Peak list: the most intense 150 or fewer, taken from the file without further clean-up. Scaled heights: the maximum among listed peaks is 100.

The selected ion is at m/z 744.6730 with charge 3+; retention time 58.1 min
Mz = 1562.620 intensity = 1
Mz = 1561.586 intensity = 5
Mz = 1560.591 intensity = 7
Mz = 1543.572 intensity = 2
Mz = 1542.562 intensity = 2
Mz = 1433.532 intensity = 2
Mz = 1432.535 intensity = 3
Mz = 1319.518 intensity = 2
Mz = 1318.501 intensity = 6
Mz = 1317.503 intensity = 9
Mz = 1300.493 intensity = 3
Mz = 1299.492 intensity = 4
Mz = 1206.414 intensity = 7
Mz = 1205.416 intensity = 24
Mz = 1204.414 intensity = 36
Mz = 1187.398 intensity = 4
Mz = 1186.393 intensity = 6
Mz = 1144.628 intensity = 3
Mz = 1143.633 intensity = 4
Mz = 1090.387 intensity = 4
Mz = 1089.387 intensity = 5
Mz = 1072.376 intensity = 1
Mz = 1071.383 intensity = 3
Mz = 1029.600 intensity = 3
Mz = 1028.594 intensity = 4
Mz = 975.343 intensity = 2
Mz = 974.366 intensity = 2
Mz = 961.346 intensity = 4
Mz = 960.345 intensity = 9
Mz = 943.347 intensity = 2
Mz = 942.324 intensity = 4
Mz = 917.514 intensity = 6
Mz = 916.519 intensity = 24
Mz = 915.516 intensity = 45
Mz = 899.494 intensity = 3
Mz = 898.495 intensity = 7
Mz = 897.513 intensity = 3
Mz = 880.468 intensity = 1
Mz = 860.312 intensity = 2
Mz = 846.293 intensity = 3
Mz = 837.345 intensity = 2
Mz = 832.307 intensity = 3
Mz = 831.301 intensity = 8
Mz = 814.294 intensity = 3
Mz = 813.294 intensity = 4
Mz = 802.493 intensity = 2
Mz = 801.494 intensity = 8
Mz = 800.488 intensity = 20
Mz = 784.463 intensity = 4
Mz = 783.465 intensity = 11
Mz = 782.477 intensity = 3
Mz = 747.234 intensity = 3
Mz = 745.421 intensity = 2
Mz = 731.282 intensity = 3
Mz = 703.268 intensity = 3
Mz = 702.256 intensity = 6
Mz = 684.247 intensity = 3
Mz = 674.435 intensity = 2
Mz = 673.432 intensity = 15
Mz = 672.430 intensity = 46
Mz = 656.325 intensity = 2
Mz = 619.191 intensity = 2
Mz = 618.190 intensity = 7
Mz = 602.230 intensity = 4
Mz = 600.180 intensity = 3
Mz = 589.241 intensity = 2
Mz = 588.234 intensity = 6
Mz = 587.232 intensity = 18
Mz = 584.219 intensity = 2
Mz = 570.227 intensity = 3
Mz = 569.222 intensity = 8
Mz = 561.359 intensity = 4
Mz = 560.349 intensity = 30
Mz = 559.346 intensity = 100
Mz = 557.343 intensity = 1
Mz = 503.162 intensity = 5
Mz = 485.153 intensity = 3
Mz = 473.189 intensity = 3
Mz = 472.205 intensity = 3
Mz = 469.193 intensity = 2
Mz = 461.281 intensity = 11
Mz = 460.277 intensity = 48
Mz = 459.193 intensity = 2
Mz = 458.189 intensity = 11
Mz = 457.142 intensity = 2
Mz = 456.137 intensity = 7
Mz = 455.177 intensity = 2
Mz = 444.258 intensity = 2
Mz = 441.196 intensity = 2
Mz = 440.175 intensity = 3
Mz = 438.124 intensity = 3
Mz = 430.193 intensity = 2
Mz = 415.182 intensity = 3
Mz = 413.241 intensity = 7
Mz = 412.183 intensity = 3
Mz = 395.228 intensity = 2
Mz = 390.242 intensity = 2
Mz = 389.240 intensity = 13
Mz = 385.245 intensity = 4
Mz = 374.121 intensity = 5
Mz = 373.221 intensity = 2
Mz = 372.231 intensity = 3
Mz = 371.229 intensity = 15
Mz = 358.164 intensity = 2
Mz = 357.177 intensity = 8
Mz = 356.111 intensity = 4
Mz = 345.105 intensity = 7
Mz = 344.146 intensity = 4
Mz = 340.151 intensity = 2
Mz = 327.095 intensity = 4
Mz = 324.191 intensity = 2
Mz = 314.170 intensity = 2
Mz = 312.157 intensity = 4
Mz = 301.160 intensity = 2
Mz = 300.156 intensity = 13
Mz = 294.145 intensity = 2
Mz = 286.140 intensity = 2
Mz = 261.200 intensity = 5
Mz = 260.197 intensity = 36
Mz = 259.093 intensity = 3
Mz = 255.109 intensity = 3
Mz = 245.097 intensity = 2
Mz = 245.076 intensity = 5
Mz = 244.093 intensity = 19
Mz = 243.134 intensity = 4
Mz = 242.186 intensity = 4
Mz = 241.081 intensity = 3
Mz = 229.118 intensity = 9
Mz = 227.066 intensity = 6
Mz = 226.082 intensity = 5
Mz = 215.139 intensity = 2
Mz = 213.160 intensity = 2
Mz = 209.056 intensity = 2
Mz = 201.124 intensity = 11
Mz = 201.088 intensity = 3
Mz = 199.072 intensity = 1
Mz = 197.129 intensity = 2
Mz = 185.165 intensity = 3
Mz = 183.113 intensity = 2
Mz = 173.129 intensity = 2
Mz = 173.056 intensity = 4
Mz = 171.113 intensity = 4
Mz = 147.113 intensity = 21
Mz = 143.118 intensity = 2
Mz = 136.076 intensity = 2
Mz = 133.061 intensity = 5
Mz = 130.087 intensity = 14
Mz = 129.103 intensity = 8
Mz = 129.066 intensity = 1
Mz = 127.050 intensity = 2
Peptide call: GDGDLEDQ[+0.9840]EEDIDQIVAEIK
How sure: 0.99
Modified residues: deamidation on Q8; Chemical formula: C92H146N22O42; Calculated monoisotopic mass: 2230.9965 Da; Error: +0.3 ppm; Protein match: Amyloid-beta A4 precursor protein-binding family A member 2 (APBA2, Q99767); Residues: 215-234; Species: Homo sapiens; Neutral mass: 2230.997 Da; Order not shown by the fragments: G1-D2, G3-D4
Assigned peaks: 147.113 [y1]; 260.197 [y2]; 389.240 [y3]; 460.277 [y4]; 559.346 [y5]; 672.430 [y6]; 800.488 [y7]; 915.516 [y8]; 1028.594 [y9]; 1143.633 [y10]; 173.056 [b2]; 345.105 [b4]; 458.189 [b5]; 587.232 [b6]; 702.256 [b7]; 831.301 [b8]; 960.345 [b9]; 1089.387 [b10]; 1204.414 [b11]; 1317.503 [b12]; 1432.535 [b13]; 1560.591 [b14]; 129.103 [y1-18]; 130.087 [y1-17]; 242.186 [y2-18]; 371.229 [y3-18]; 782.477 [y7-18]; 783.465 [y7-17]; 897.513 [y8-18]; 898.495 [y8-17]; 327.095 [b4-18]; 440.175 [b5-18]; 569.222 [b6-18]; 684.247 [b7-18]; 813.294 [b8-18]; 1071.383 [b10-18]; 1186.393 [b11-18]; 1299.492 [b12-18]; 1542.562 [b14-18]; 430.193 [a5]; 143.118 [int(VA-28)]; 171.113 [int(VA)]; 185.165 [int(IV-28)]; 201.088 [int(AE)]; 201.124 [int(DL-28)]; 213.160 [int(IV)]; 215.139 [int(LE-28)]; 227.066 [int(ED-18)]; 229.118 [int(DL)]; 241.081 [int(Q[+0.9840]E-18)]; 243.134 [int(LE)]; 244.093 [int(DQ)]; 245.076 [int(ED)]; 259.093 [int(Q[+0.9840]E)]; 286.140 [int(GDL)]; 300.156 [int(VAE)]; 314.170 [int(AEI)]; 340.151 [int(DLE-18)]; 344.146 [int(DID)]; 356.111 [int(EDQ[+0.9840]-18)]; 357.177 [int(IDQ)]; 358.164 [int(DLE)]; 374.121 [int(EDQ[+0.9840])]; 413.241 [int(IVAE)]; 415.182 [int(GDLE)]; 472.205 [int(DIDQ)]; 473.189 [int(DLED)]; 503.162 [int(EDQ[+0.9840]E)]; 245.097 [int(DQ) isotope]; 261.200 [y2 isotope]; 301.160 [int(VAE) isotope]; 372.231 [y3-18 isotope]; 390.242 [y3 isotope]; 459.193 [b5 isotope]; 461.281 [y4 isotope]; 560.349 [y5 isotope]; 570.227 [b6-18 isotope]; 588.234 [b6 isotope]; 589.241 [b6 2nd isotope]; 673.432 [y6 isotope]; 674.435 [y6 2nd isotope]; 784.463 [y7-17 isotope]; 801.494 [y7 isotope]; 802.493 [y7 2nd isotope]; 814.294 [b8-18 isotope]; 832.307 [b8 isotope]; 899.494 [y8-17 isotope]; 916.519 [y8 isotope]; 917.514 [y8 2nd isotope]; 961.346 [b9 isotope]; 1029.600 [y9 isotope]; 1090.387 [b10 isotope]; 1144.628 [y10 isotope]; 1187.398 [b11-18 isotope]; 1205.416 [b11 isotope]; 1206.414 [b11 2nd isotope]; 1300.493 [b12-18 isotope]; 1318.501 [b12 isotope]; 1433.532 [b13 isotope]; 1543.572 [b14-18 isotope]; 1561.586 [b14 isotope]

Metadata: The material is from Homo sapiens. The enzyme used for digestion was trypsin. Fragmentation technique: HCD.